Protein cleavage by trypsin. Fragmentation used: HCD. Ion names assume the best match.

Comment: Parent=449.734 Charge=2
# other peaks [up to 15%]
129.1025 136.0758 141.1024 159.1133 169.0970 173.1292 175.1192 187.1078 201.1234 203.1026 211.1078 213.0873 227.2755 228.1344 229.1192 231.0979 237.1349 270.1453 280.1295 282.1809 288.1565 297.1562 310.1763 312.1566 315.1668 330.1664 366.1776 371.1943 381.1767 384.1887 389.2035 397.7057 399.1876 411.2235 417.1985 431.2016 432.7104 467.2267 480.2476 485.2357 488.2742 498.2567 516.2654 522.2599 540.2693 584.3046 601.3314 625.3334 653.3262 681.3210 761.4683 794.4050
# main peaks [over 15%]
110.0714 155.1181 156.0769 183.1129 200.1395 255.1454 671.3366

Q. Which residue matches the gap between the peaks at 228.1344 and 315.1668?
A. The residue mass of serine (S) is 87.0320, which matches the gap of 87.0324.

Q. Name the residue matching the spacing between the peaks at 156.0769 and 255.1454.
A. The peaks are 99.0685 apart, matching valine (V) with residue mass 99.0684.

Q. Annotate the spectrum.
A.
- imm(H), 110.0714
- y1, 156.0769
- int SV-CO, 159.1133
- int SV-H2O, 169.0970
- int IS-CO, 173.1292
- int IS-H2O, 183.1129
- int SV, 187.1078
- a2, 200.1395
- int IS, 201.1234
- int TE-CO, 203.1026
- b2-NH3, 211.1078
- int TE-H2O, 213.0873
- b2, 228.1344
- int EV, 229.1192
- int TE, 231.0979
- y2-H2O, 237.1349
- y2, 255.1454
- int SVT-H2O, 270.1453
- int SVT, 288.1565
- b3-H2O, 297.1562
- int VTE-H2O, 312.1566
- b3, 315.1668
- int VTE, 330.1664
- y3-H2O, 366.1776
- y3, 384.1887
- int SVTE, 417.1985
- y4-H2O, 467.2267
- y4, 485.2357
- b5-NH3, 498.2567
- y5, 584.3046
- y6-H2O, 653.3262
- y6, 671.3366

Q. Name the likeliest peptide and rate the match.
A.
* NISVTEVH, probability 0.99

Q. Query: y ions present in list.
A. y1, y2, y3, y4, y5 and y6.

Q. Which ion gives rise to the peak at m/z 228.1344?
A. At m/z 228.1344 the ion is b2, which denotes the first 2 residues (NI), charge 1+.

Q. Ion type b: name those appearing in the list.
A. b2 and b3.